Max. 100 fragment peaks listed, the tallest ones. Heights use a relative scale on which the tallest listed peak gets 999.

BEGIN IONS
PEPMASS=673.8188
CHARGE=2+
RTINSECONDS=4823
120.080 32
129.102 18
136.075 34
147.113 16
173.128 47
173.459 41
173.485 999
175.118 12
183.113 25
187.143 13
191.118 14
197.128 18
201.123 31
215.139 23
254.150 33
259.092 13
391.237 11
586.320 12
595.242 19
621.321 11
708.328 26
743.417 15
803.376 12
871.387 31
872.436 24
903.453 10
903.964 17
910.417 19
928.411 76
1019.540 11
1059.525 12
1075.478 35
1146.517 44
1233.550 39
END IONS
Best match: ISAFGYLEC[+58.0055]SAK
ID confidence: 0.99
Competing matches: none
Calculated mass: 1345.6224 Da
Error: +0.5 ppm
Intensity explained: 28%
Backbone bonds with an ion: 8 of 11
Neutral mass: 1345.623 Da
Stretches of unproven order: E8-A11
Fragment ions:
147.11  y1
595.24  y5
708.33  y6
871.39  y7
928.41  y8
1075.48  y9
1146.52  y10
1233.55  y11
201.12  b2
129.10  y1-H2O
183.11  b2-H2O
254.15  b3-H2O
173.13  a2
120.08  immonium F
136.08  immonium Y

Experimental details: Organism(s): Sus scrofa. Sample details: material: vocal fold; treatment: native (not decellularized). The protease here was trypsin. The mass spectrometer used for acquisition was Orbitrap Fusion.